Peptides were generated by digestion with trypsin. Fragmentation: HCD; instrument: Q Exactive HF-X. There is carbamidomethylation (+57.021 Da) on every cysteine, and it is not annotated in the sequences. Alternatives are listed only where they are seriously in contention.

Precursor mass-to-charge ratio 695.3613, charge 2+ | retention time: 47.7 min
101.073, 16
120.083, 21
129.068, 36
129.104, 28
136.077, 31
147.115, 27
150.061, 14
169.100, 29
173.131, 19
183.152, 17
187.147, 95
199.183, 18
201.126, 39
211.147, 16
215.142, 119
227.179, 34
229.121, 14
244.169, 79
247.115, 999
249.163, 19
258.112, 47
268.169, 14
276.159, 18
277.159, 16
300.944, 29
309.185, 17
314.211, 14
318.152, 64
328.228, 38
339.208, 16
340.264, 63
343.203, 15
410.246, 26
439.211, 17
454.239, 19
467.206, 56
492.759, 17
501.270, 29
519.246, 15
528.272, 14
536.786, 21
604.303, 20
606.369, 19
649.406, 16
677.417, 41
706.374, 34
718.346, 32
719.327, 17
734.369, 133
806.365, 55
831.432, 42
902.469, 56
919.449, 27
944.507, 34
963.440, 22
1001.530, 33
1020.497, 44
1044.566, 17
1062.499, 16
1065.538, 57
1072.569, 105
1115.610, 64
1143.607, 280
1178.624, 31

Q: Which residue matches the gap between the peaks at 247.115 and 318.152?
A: Gap 71.037: alanine (A), residue mass 71.037.

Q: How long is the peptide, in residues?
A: The peptide is 15 residues long.

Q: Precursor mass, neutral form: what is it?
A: 1388.708 Da, calculated as (m/z − 1.00728) × 2.

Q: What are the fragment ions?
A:
  101.073 internal GA-CO
  129.068 internal GA
  150.061 y1
  169.100 internal AP
  183.152 internal LP-CO
  211.147 internal LP
  247.115 y2
  268.169 internal PGL
  318.152 y3
  339.208 internal PLGA
  410.246 internal PLGAA
  439.211 a5
  467.206 b5
  492.759 b11-NH3^2+
  501.270 b11^2+
  528.272 b12-NH3^2+
  536.786 b12^2+
  706.374 a8
  734.369 b8
  944.507 b10
  1001.530 b11
  1072.569 b12
  1115.610 a13
  1143.607 b13

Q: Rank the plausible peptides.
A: ANSGHPGLPLGAAPM (confidence 99%)

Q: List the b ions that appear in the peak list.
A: b5, b8, b10, b11, b12 and b13.

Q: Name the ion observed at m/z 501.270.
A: The signal at m/z 501.270 is annotated b11^2+: the first 11 residues (ANSGHPGLPLG), charge 2+.